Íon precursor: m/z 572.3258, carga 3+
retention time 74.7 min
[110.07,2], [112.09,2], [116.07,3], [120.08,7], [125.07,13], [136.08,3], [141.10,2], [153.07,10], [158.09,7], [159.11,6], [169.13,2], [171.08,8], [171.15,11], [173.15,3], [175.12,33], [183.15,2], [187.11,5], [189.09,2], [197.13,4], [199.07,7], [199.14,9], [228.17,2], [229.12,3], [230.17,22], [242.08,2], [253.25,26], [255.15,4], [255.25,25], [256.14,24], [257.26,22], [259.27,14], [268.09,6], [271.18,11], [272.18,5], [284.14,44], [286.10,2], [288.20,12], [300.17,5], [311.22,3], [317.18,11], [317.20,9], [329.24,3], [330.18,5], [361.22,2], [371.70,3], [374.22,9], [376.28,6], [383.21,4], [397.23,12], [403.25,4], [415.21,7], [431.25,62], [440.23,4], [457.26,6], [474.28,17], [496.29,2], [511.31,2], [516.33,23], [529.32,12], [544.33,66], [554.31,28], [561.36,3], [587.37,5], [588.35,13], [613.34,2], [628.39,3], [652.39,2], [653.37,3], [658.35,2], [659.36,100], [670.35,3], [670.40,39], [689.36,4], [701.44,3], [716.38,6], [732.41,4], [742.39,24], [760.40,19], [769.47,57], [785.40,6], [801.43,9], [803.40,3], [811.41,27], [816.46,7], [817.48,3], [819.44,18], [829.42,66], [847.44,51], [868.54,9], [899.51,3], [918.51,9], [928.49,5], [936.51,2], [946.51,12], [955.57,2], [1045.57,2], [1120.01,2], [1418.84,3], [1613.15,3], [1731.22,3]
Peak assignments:
y1 +R: 175.12
y2 +L: 288.20
y3 +W: 474.28
y5 +VP: 670.40
y6 +V: 769.47
y7 +V: 868.54
y8 +S: 955.57
b1 +(+229.16)-S: 317.20
b2 +G: 374.22
b3 +G: 431.25
b4 +L: 544.33
b5 +D: 659.36
b6 +T: 760.40
b7 +S: 847.44
b8 +V: 946.51
b9 +V: 1045.57
y1-NH3: 158.09
y2-NH3: 271.18
y3-NH3: 457.26
y4-NH3: 554.31
y5-NH3: 653.37
b6-H2O: 742.39
b7-H2O: 829.42
b8-H2O: 928.49
a3: 403.25
a4: 516.33
a6: 732.41
a7: 819.44
a8: 918.51
SV-CO internal: 159.11
VP-CO internal: 169.13
TS-H2O internal: 171.08
VV-CO internal: 171.15
SV internal: 187.11
TS internal: 189.09
VP internal: 197.13
VV internal: 199.14
LD internal: 229.12
PW-CO internal: 256.14
WL-CO internal: 272.18
PW internal: 284.14
WL internal: 300.17
VPW internal: 383.21
PWL internal: 397.23
VPWL internal: 496.29
imm R-NH3: 112.09
cleaved tag: 230.17
Peptide: (+229.16)-SGGLDTSVVVPWLR
P(correct): 99%
Modified residues: a TMT 6/10/11-plex tag on the N-terminus | Formula: C75[13C]4H128N19[15N]O22 | Precursor mass error: -3.5 ppm | Explained intensity: 73% | Bonds covered: 12 of 13 | Taxon: Pisum sativum | Precursor neutral mass: 1713.956 Da

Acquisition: Origin (species): Lathyrus oleraceus subsp. oleraceus. The sample: material: seed protein isolate. The proteins had been digested by trypsin. Data acquired on Q Exactive.